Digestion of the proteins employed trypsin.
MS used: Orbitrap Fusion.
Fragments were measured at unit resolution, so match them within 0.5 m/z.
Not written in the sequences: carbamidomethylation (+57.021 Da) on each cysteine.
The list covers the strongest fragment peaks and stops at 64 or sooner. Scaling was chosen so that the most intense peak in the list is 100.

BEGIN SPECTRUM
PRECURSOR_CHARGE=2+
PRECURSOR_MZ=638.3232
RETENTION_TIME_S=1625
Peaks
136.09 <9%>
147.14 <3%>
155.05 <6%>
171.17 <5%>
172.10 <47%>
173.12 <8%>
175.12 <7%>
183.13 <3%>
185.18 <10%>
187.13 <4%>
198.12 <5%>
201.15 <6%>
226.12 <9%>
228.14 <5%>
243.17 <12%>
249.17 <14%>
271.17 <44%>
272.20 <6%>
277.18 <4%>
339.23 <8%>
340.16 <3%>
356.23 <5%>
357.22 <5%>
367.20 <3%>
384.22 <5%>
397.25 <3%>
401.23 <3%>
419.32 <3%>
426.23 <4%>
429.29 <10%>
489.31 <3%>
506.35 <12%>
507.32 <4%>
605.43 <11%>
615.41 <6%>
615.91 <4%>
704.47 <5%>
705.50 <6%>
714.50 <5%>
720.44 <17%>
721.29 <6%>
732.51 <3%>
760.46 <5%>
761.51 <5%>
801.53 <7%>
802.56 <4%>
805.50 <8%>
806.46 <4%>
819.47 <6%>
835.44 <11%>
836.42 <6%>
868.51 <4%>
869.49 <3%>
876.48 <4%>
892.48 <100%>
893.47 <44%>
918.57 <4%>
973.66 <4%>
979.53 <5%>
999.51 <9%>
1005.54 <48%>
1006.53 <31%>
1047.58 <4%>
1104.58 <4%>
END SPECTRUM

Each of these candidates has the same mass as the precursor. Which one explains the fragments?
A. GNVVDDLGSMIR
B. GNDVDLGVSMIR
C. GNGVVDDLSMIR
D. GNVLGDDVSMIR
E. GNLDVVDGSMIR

Option D, GNVLGDDVSMIR.

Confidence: near certain
Peak assignments: 175.12 y(1), 419.32 y(3), 506.35 y(4), 605.43 y(5), 720.44 y(6), 835.44 y(7), 892.48 y(8), 1005.54 y(9), 1104.58 y(10), 172.10 b(2), 271.17 b(3), 384.22 b(4), 401.23 y(3)-H2O, 489.31 y(4)-NH3, 155.05 b(2)-NH3, 367.20 b(4)-NH3, 243.17 a(3), 356.23 a(4), 507.32 y(4) 13C, 721.29 y(6) 13C, 836.42 y(7) 13C, 893.47 y(8) 13C, 1006.53 y(9) 13C